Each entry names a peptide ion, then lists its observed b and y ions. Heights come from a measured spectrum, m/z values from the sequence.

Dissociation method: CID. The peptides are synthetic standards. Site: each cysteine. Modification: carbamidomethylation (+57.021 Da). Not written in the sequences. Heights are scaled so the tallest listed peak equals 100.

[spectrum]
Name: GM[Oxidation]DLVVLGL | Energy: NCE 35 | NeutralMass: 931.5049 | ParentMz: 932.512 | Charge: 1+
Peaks
744.396;100 <b7>
801.417;71 <b8>
631.312;35 <b6>
532.244;14 <b5>
613.428;11 <y6>
875.491;6 <y8>
500.344;5 <y5>
728.455;4 <y7>
433.175;3 <b4>
401.276;2 <y4>
302.207;1 <y3>

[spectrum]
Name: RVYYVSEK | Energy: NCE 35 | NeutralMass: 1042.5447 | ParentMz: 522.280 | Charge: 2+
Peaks
897.446;100 <b7>
681.372;79 <b5>
768.404;46 <b6>
363.187;39 <y3>
582.303;28 <b4>
276.155;10 <y2>
419.240;10 <b3>
462.256;10 <y4>
625.319;7 <y5>
788.383;7 <y6>
887.451;7 <y7>
147.113;2 <y1>
256.177;2 <b2>
384.706;2 <b6++>
444.229;2 <y7++>
449.227;2 <b7++>
341.190;1 <b5++>

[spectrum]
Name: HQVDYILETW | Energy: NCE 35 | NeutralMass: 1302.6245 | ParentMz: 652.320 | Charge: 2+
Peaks
643.283;100 <b5>
550.275;36 <b9++>
1099.542;31 <b9>
998.494;28 <b8>
306.145;17 <y2>
756.367;15 <b6>
205.097;14 <y1>
869.452;14 <b7>
548.271;13 <y4>
499.751;10 <b8++>
435.187;7 <y3>
480.220;3 <b4>
824.419;3 <y6>
322.145;2 <b5++>
365.193;2 <b3>
661.356;2 <y5>

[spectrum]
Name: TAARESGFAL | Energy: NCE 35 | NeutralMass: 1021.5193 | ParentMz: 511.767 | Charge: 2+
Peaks
446.220;100 <b9++>
820.395;49 <b8>
891.432;31 <b9>
203.139;16 <y2>
494.261;16 <y5>
850.442;15 <y8>
410.701;13 <b8++>
616.305;8 <b6>
673.326;6 <b7>
529.273;5 <b5>
400.230;4 <b4>
407.229;4 <y4>
350.207;3 <y3>
425.725;3 <y8++>
779.405;3 <y7>
173.092;2 <b2>
461.243;2 <y9++>
623.304;2 <y6>

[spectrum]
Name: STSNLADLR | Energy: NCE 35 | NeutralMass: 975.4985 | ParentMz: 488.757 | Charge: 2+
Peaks
474.267;100 <y4>
788.426;81 <y7>
288.203;43 <y2>
403.230;40 <y3>
503.246;36 <b5>
689.310;23 <b7>
189.087;21 <b2>
394.717;19 <y7++>
587.351;18 <y5>
701.394;17 <y6>
574.283;13 <b6>
175.119;7 <y1>
390.162;6 <b4>
445.241;6 <y8++>
802.394;4 <b8>
276.119;3 <b3>

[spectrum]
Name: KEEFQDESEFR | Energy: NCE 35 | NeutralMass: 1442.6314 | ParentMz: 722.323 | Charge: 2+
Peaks
667.305;100 <y5>
777.341;70 <b6>
1057.458;70 <y8>
1186.501;70 <y9>
782.332;64 <y6>
1315.544;61 <y10>
538.262;48 <y4>
910.390;45 <y7>
322.187;34 <y2>
906.384;23 <b7>
1122.459;20 <b9>
658.276;16 <y10++>
387.187;11 <b3>
593.754;11 <y9++>
1269.527;11 <b10>
258.145;9 <b2>
451.230;9 <y3>
534.256;9 <b4>
662.314;9 <b5>
635.267;5 <b10++>
993.416;5 <b8>
529.233;2 <y8++>

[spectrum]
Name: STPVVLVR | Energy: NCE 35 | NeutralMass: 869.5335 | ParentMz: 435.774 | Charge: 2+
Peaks
341.734;100 <y6++>
682.461;17 <y6>
189.087;5 <b2>
486.340;2 <y4>
175.119;1 <y1>
274.187;1 <y2>
387.271;1 <y3>

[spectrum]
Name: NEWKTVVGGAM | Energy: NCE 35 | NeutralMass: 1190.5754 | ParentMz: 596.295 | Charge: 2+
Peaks
948.497;100 <y9>
857.452;88 <b7>
521.769;82 <b10++>
762.418;44 <y8>
430.172;37 <b3>
1042.532;33 <b10>
758.383;30 <b6>
335.138;28 <y4>
434.207;26 <y5>
244.093;21 <b2>
634.323;19 <y7>
429.229;18 <b7++>
914.473;18 <b8>
486.251;14 <b9++>
221.095;12 <y2>
558.267;12 <b4>
971.495;12 <b9>
533.275;11 <y6>
539.273;11 <y10++>
474.752;9 <y9++>
659.315;7 <b5>
278.117;4 <y3>
381.713;4 <y8++>
1077.540;4 <y10>

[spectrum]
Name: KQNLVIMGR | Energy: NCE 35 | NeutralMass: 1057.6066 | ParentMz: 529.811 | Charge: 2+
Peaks
930.519;100 <y8>
802.460;95 <y7>
575.333;36 <y5>
476.265;25 <y4>
688.417;12 <y6>
238.636;11 <y4++>
363.181;10 <y3>
465.763;10 <y8++>
257.161;7 <b2>
583.356;5 <b5>
175.119;4 <y1>
232.140;4 <y2>
484.288;4 <b4>
696.440;4 <b6>
884.502;4 <b8>
371.204;3 <b3>
827.481;3 <b7>
288.170;1 <y5++>

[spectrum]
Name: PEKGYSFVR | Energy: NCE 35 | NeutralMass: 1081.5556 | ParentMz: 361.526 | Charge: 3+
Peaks
355.198;100 <b3>
274.187;77 <y2>
421.256;38 <y3>
508.288;30 <y4>
493.259;20 <y8++>
288.145;14 <b5++>
175.119;13 <y1>
428.737;11 <y7++>
728.373;8 <y6>
227.103;6 <b2>
211.132;5 <y3++>
254.648;5 <y4++>
575.282;4 <b5>
331.661;3 <b6++>
405.195;3 <b7++>
412.219;3 <b4>
336.179;2 <y5++>
662.314;2 <b6>
671.351;1 <y5>

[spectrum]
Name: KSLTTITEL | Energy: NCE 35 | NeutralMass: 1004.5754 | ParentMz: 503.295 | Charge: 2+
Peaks
874.488;100 <b8>
644.398;68 <b6>
745.445;44 <b7>
362.192;41 <y3>
437.748;40 <b8++>
430.266;17 <b4>
475.276;14 <y4>
261.145;12 <y2>
576.324;12 <y5>
531.314;11 <b5>
677.372;7 <y6>
329.218;6 <b3>
373.226;3 <b7++>
216.134;1 <b2>

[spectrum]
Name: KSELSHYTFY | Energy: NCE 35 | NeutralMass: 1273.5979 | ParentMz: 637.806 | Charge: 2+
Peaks
547.269;100 <b9++>
946.463;42 <b8>
473.735;39 <b8++>
329.150;34 <y2>
845.415;34 <b7>
682.352;26 <b6>
1146.510;19 <y9>
817.352;13 <y6>
593.261;8 <y4>
730.320;8 <y5>
458.261;7 <b4>
1093.531;7 <b9>
423.211;6 <b7++>
430.197;6 <y3>
545.293;6 <b5>
930.436;6 <y7>
1059.478;4 <y8>
409.179;2 <y6++>
465.721;2 <y7++>
530.243;2 <y8++>
341.680;1 <b6++>
345.177;1 <b3>

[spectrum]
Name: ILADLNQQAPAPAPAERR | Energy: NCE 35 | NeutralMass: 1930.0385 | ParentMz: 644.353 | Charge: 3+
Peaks
852.942;100 <y16++>
817.424;14 <y15++>
703.368;12 <y13++>
909.484;10 <y17++>
759.910;9 <y14++>
482.770;7 <y9++>
531.300;7 <y4>
582.318;6 <y11++>
227.175;5 <b2>
518.288;4 <y10++>
628.353;3 <y5>
398.725;2 <y7++>
413.239;2 <b4>
298.213;1 <b3>
331.220;1 <y2>
526.324;1 <b5>
768.425;1 <b7>
878.971;1 <b17++>
967.521;1 <b9>

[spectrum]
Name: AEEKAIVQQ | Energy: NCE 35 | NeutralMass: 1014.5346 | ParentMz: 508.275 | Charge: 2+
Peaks
741.414;100 <b7>
642.346;92 <b6>
869.473;80 <b8>
374.203;67 <y3>
275.135;38 <y2>
815.462;29 <y7>
487.287;14 <y4>
201.087;13 <b2>
558.325;12 <y5>
435.240;11 <b8++>
529.262;11 <b5>
147.076;10 <y1>
458.225;10 <b4>
686.420;9 <y6>
330.130;6 <b3>
472.756;3 <y8++>
229.616;2 <b4++>
408.235;2 <y7++>
371.211;1 <b7++>